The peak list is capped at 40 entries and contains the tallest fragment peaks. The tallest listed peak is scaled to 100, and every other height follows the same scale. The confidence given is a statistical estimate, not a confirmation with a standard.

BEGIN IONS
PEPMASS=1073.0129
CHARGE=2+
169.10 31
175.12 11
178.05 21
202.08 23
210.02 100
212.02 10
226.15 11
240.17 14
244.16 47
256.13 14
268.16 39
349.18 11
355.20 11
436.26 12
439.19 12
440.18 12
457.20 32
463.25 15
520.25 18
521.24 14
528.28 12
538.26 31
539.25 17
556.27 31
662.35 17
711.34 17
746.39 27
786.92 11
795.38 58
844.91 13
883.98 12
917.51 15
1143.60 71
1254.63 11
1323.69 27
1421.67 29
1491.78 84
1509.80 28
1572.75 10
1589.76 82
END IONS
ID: unknown
Observed mass: 2144.011 Da

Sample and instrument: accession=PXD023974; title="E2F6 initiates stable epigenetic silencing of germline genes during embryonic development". This one is from Mus musculus. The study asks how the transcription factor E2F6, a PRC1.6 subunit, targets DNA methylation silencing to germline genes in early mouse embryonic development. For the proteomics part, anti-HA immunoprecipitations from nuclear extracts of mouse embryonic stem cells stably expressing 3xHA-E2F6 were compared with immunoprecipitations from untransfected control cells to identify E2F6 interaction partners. Sample conditions: strain: E14TG2a embryonic stem cells; material: nuclear extract; genotype: 3xHA-E2F6 expressing; treatment: anti-HA immunoprecipitation. MS/MS acquired on Q Exactive Plus.